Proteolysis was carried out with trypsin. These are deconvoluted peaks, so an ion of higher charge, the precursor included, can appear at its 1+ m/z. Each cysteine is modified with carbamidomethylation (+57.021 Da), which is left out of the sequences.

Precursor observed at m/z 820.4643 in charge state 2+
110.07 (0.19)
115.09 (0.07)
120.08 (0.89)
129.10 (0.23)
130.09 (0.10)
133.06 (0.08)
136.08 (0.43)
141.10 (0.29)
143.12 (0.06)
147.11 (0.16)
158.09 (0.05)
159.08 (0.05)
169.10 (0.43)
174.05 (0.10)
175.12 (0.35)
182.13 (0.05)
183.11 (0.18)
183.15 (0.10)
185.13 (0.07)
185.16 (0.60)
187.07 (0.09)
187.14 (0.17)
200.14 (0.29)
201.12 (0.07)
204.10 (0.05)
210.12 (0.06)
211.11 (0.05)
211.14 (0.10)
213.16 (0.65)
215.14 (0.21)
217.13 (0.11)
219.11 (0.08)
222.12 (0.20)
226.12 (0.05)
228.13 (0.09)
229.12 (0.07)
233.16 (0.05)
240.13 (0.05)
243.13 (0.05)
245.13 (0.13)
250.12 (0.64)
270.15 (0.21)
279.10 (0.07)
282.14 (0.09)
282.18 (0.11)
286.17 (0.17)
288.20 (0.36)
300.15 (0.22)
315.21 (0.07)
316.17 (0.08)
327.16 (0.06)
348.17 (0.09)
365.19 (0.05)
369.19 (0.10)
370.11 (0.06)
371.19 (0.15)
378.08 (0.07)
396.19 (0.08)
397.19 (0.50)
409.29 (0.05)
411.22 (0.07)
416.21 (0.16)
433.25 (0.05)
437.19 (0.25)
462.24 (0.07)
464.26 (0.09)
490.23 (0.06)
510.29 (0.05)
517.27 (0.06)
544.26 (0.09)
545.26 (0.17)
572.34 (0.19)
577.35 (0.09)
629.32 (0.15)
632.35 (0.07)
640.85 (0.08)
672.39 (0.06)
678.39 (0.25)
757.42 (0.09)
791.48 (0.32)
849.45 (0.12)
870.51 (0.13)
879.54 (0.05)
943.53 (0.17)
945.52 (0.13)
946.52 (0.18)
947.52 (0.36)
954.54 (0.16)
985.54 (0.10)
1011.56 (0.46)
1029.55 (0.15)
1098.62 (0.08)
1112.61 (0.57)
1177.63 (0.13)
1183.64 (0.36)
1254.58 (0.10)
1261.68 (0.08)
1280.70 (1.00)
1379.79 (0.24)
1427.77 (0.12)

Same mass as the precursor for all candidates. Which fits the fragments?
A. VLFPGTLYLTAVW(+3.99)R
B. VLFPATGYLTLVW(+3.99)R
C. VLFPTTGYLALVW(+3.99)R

VLFPATGYLTLVW(+3.99)R (B).

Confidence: 90%
Fragment matches: 120.08 Imm-F | 136.08 Imm-Y | 158.09 y1-NH3 | 175.12 y1 | 185.16 a2 | 213.16 b2 | 270.15 PAT internal | 327.16 PATG internal | 348.17 y2-NH3 | 365.19 y2 | 464.26 y3 | 490.23 PATGY internal | 577.35 y4 | 640.85 y11(2+) | 678.39 y5 | 791.48 y6 | 849.45 b8 | 954.54 y7 | 1011.56 y8 | 1112.61 y9 | 1183.64 y10 | 1280.70 y11 | 1427.77 y12